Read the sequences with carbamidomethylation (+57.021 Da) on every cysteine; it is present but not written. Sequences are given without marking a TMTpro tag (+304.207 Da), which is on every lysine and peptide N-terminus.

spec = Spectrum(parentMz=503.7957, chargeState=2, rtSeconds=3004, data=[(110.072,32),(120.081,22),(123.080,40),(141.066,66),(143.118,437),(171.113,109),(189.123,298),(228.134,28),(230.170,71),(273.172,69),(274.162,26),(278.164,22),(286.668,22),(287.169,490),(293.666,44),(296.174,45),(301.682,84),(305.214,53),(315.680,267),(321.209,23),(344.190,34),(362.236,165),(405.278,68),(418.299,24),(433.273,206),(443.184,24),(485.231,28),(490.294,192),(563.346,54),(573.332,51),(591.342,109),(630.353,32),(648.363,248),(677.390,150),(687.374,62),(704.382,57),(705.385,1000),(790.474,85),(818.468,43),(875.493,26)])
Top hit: GAGTGGLGL - 0.99
Modifications: only the fixed ones | Molecular formula: C37[13C]7H76N10[15N]2O14 | Calculated monoisotopic mass: 1005.5779 Da | Error: -1.1 ppm | Matched intensity: 61% | Bonds covered: 8 of 8 | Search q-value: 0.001 | Precursor neutral mass: 1005.577 Da | Order not fixed by the main ion series: none
Marked peaks:
ion	m/z
b6	705.385
y2	189.123
b5	648.363
b2	433.273
b3	490.294
b1	362.236
a6	677.390
y2-H2O	171.113
b4	591.342
a7	790.474
a2	405.278
b6-H2O	687.374
a4	563.346
tag ion	305.214
b4-H2O	573.332
b7	818.468
b5-H2O	630.353
int(GGL)	228.134
b8	875.493

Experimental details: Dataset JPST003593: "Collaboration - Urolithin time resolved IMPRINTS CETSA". Sample: Homo sapiens. The sample: strain: HEK293; material: cells; fraction: 8. The proteins were cleaved with trypsin. The fragmentation method was HCD, and the measurements were made on Q Exactive.